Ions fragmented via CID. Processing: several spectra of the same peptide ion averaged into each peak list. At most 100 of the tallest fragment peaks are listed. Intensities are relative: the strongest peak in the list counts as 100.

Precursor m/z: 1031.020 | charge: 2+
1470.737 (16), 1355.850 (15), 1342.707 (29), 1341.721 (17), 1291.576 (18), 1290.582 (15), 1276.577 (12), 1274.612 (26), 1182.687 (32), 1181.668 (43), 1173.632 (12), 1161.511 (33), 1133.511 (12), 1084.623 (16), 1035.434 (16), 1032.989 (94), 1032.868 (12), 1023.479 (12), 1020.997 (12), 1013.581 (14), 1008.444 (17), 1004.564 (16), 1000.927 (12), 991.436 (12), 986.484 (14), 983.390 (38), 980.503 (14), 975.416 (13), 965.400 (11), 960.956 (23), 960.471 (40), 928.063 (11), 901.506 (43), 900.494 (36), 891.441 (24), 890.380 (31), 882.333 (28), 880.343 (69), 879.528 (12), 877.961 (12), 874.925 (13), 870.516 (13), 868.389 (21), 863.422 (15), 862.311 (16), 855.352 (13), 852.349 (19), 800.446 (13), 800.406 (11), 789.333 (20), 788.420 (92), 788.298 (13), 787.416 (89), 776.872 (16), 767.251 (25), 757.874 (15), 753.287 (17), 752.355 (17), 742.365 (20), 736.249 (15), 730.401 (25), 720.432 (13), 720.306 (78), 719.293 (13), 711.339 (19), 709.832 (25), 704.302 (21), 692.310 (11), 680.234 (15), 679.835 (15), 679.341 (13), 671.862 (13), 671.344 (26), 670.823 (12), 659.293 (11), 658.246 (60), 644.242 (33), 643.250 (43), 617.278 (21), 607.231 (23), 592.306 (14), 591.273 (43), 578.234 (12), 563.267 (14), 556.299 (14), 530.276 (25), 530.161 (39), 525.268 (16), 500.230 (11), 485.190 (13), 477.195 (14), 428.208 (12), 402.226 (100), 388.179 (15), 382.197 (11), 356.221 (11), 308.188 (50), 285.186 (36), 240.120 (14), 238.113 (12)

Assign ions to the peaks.
402.226 (y4); 787.416 (y8); 720.306 (b7); 880.343 (b8); 1181.668 (y12); 591.273 (b6); 900.494 (y9); 1161.511 (b11); 1182.687 (y12 isotope); 1274.612 (b12); 671.344 (y13++); 530.276 (y5); 730.401 (y7); 852.349 (a8); 1341.721 (y13); 862.311 (b8-H2O); 1084.623 (y11); 1470.737 (y14); 986.484 (y19-H2O++); 1013.581 (y10); 563.267 (a6); 874.925 (y16++); 1133.511 (a11); 428.208 (b5); 692.310 (a7)

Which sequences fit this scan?
AAGIDYEC(cam)PALIGSIQPSAK
Match probability: 0.99
Also possible: none

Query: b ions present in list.
b5, b6, b7, b8, b11 and b12.